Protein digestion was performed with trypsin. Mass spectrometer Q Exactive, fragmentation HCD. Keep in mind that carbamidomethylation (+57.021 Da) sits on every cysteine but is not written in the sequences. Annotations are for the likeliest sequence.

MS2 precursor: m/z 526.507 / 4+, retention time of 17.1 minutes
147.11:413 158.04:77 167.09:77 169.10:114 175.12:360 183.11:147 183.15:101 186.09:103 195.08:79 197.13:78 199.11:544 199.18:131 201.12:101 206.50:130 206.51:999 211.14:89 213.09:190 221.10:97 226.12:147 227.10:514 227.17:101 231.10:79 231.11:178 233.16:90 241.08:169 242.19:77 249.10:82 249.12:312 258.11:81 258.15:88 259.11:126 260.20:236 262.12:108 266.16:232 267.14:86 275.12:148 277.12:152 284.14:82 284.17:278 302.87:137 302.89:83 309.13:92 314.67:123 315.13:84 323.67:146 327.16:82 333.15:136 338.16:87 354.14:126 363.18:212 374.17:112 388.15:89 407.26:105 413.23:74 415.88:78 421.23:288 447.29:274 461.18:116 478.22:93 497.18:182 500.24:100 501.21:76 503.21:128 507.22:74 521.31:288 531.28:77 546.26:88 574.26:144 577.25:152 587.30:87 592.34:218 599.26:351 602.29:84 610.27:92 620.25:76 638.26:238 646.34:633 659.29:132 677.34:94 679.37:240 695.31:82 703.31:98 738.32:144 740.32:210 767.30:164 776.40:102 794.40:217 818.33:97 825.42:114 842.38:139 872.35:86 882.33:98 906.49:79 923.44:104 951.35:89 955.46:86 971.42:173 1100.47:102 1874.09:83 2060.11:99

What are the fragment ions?
147.11	y1
284.17	y2
421.23	y3
646.34	y5
323.67	y5++
906.49	y7
227.10	b2
374.17	b3
503.21	b4
599.26	b11++
266.16	y2-H2O
267.14	y2-NH3
531.28	y4-H2O
199.11	a2
258.11	EAG internal
354.14	HTD internal
363.18	PQH internal
500.24	PQHH internal
501.21	HTDF internal

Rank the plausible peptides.
1. PEFEAGNVHTDFIPQHHK (confidence 99%)

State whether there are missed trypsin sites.
Zero missed sites.